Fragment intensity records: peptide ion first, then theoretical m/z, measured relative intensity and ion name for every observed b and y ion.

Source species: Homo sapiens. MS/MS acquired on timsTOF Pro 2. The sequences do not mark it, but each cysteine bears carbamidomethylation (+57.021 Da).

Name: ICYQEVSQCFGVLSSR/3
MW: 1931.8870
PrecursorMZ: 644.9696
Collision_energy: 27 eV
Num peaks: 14
349.183 458 y3
437.185 363 b3
462.267 477 y4
463.232 598 y8++
561.336 254 y5
565.244 488 b4
570.777 666 y10++
618.357 999 y6
694.286 291 b5
765.425 405 y7
793.355 208 b6
925.456 344 y8
1140.547 329 y10
1168.476 409 b9

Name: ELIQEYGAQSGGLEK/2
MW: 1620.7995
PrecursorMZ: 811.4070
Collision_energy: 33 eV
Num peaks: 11
243.134 954 b2
276.155 777 y2
446.261 999 y4
613.319 550 b5
776.383 777 b6
789.410 510 y8
833.404 646 b7
846.432 247 y9
1009.495 570 y10
1032.500 515 b9
1266.596 726 y12

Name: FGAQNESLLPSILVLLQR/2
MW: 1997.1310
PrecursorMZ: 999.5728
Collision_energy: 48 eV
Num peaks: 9
404.193 625 b4
416.262 678 y3
647.278 368 b6
734.310 707 b7
741.498 415 y6
941.614 240 y8
960.479 590 b9
1038.667 438 y9
1151.751 999 y10

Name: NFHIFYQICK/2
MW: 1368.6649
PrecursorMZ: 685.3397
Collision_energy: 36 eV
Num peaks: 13
307.143 649 y2
399.178 549 b3
420.228 375 y3
512.262 512 b4
548.286 943 y4
659.330 500 b5
711.349 656 y5
822.393 593 b6
858.418 999 y6
950.452 418 b7
971.502 300 y7
1063.536 443 b8
1108.561 468 y8

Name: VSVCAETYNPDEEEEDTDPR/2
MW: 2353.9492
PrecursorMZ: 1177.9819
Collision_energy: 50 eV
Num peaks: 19
272.172 791 y2
387.199 913 y3
446.207 654 b4
488.246 826 y4
603.273 999 y5
646.286 611 b6
732.316 180 y6
747.334 819 b7
861.358 137 y7
910.398 481 b8
990.401 726 y8
1024.440 172 b9
1119.444 618 y9
1121.493 518 b10
1234.471 424 y10
1236.520 208 b11
1331.523 388 y11
1445.566 920 y12
1608.630 388 y13

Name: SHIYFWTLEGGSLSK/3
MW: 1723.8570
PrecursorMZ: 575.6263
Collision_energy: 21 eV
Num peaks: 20
234.145 541 y2
395.719 219 y8++
417.700 583 b6++
446.243 352 y9++
468.224 480 b7++
491.282 486 y5
501.246 278 b4
524.766 336 b8++
539.282 408 y10++
548.304 999 y6
589.287 463 b9++
648.314 394 b5
677.346 716 y7
789.883 92 b14++
790.430 772 y8
834.393 441 b6
891.478 458 y9
935.441 427 b7
1048.525 194 b8
1177.568 211 b9

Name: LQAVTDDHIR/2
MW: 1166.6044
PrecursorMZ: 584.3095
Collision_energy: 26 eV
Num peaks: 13
242.150 430 b2
313.187 102 b3
412.255 370 b4
425.262 362 y3
513.303 226 b5
540.289 457 y4
655.316 180 y5
743.357 319 b7
756.363 236 y6
855.432 301 y7
926.469 999 y8
993.500 270 b9
1054.528 236 y9

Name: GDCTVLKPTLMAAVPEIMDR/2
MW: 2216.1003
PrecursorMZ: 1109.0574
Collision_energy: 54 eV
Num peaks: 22
333.086 400 b3
421.186 384 y3
434.134 329 b4
533.202 999 b5
534.270 635 y4
646.286 764 b6
663.313 360 y5
760.366 572 y6
774.381 286 b7
859.434 490 y7
871.434 529 b8
930.471 184 y8
972.482 306 b9
1001.508 192 y9
1085.566 274 b10
1132.549 462 y10
1245.633 106 y11
1287.644 94 b12
1346.681 235 y12
1443.733 439 y13
1457.749 247 b14
1571.828 145 y14

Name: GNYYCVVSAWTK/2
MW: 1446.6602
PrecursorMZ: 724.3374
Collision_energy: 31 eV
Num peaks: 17
248.160 426 y2
335.135 821 b3
434.240 538 y3
498.198 461 b4
505.277 296 y4
592.309 349 y5
658.229 449 b5
691.377 999 y6
757.297 452 b6
790.446 464 y7
856.366 378 b7
950.476 834 y8
1014.435 98 b9
1113.540 505 y9
1200.514 272 b10
1276.603 207 y10
1301.562 349 b11